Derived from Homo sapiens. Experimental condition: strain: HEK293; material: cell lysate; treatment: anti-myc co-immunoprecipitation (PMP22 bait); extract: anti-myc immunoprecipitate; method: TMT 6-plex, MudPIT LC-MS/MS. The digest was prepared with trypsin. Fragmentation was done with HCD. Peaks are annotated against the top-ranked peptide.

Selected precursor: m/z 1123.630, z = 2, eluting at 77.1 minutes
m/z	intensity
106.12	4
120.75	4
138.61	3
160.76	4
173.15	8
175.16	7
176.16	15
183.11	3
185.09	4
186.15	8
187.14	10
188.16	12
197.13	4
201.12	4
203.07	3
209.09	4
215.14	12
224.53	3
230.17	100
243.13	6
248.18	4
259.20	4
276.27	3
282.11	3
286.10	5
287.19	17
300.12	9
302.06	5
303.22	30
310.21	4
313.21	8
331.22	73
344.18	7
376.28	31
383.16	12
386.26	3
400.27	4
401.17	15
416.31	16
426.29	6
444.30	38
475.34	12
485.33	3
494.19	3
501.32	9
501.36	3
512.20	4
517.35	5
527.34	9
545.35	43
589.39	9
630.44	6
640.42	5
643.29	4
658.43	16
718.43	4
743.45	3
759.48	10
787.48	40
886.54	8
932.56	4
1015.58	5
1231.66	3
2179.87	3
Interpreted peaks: 376.28: y(1) +K[+229.1629]; 475.34: y(2) +V; 589.39: y(3) +N; 718.43: y(4) +E; 932.56: y(6) +TI; 331.22: b(1) +[+229.1629]-T; 444.30: b(2) +I; 545.35: b(3) +T; 658.43: b(4) +L; 787.48: b(5) +E; 886.54: b(6) +V; 1015.58: b(7) +E; 426.29: b(2)-H2O; 527.34: b(3)-H2O; 640.42: b(4)-H2O; 303.22: a(1); 416.31: a(2); 517.35: a(3); 630.44: a(4); 759.48: a(5); 185.09: PS internal; 187.14: IT-CO internal; 197.13: IT-H2O internal; 203.07: SD internal; 215.14: IT internal; 243.13: LE internal; 282.11: PSD-H2O internal; 300.12: PSD internal; 344.18: TLE internal; 401.17: PSDT internal; 643.29: PSDTIE internal; 230.17: whole tag
Interpretation: [+229.1629]-TITLEVEPSDTIENVK[+229.1629], 0.99
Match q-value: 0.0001; Neutral mass: 2245.245 Da